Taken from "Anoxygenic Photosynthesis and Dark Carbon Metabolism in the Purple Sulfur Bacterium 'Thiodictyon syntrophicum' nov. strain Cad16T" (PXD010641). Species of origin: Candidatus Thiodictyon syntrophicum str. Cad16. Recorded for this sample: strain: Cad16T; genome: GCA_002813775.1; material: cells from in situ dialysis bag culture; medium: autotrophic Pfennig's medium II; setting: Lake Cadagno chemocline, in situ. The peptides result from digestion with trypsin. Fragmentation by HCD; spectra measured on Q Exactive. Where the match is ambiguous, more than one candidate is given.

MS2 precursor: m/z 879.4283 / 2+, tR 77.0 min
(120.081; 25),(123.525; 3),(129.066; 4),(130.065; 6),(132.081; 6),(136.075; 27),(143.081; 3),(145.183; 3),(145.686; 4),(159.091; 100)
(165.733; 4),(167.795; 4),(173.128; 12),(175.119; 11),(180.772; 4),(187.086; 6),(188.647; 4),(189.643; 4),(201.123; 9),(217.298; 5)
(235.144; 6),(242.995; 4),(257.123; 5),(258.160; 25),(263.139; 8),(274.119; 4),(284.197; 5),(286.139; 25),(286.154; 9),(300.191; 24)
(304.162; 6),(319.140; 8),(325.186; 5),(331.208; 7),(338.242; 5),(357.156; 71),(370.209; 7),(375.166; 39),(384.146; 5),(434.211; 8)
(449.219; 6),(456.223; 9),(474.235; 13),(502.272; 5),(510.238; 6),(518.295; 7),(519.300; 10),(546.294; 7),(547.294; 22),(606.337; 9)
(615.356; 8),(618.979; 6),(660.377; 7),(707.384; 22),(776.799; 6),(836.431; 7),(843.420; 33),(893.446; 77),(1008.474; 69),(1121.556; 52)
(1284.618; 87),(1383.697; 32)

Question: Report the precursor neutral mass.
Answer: 1756.842 Da, found by subtracting 1.00728 from the m/z and multiplying the difference by 2.

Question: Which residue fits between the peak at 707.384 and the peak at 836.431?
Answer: Gap 129.047: glutamate (E), residue mass 129.043.

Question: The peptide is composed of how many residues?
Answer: A total of 15 residues.

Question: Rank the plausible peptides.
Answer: TSWVYIDGETFQGVR
Confidence in the match: 0.99
Other possibilities: n/a

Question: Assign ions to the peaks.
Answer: immonium F = 120.081 | immonium Y = 136.075 | immonium W = 159.091 | y1 = 175.119 | int. VY-CO = 235.144 | int. WV-CO = 258.160 | int. VY = 263.139 | int. SW = 274.119 | int. IDG = 286.139 | int. WV = 286.154 | y3 = 331.208 | b3-H2O = 357.156 | b3 = 375.166 | int. WVY = 449.219 | b4-H2O = 456.223 | b4 = 474.235 | y5 = 606.337 | y6 = 707.384 | y7 = 836.431 | y8 = 893.446 | y9 = 1008.474 | y10 = 1121.556 | y11 = 1284.618 | y12 = 1383.697

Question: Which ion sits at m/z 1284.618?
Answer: The peak at m/z 1284.618 is the ion y11, which here means the last 11 residues (YIDGETFQGVR), charge 1+.

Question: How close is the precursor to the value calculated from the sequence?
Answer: The calculated value is m/z 879.4283, and the resulting error is 0.0 ppm.

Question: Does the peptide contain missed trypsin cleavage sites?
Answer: No, none.